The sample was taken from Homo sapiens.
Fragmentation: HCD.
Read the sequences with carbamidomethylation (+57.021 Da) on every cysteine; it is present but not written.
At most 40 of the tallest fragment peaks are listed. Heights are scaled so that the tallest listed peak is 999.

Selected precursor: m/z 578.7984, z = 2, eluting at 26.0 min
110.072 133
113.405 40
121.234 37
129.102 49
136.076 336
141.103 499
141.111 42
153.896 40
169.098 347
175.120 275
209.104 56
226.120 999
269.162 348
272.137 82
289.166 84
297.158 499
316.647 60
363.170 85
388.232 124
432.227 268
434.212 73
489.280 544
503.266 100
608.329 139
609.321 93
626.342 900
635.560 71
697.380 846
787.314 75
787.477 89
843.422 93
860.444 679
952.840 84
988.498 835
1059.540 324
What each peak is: [(175.120, "y1"), (289.166, "y2"), (388.232, "y3"), (489.280, "y4"), (626.342, "y5"), (697.380, "y6"), (860.444, "y7"), (988.498, "y9"), (1059.540, "y10"), (169.098, "b2"), (226.120, "b3"), (297.158, "b4"), (272.137, "y2-NH3"), (608.329, "y5-H2O"), (609.321, "y5-NH3"), (843.422, "y7-NH3"), (141.103, "a2"), (269.162, "a4"), (209.104, "int AH"), (363.170, "int AGAY"), (110.072, "immonium H"), (136.076, "immonium Y")]
Proposed peptides:
1) PAGAYAHTVNR - 0.99
Elemental formula: C50H77N17O15 | Calculated mass: 1155.5785 Da | Observed mass: 1155.582 Da | Order not fixed by the main ion series: none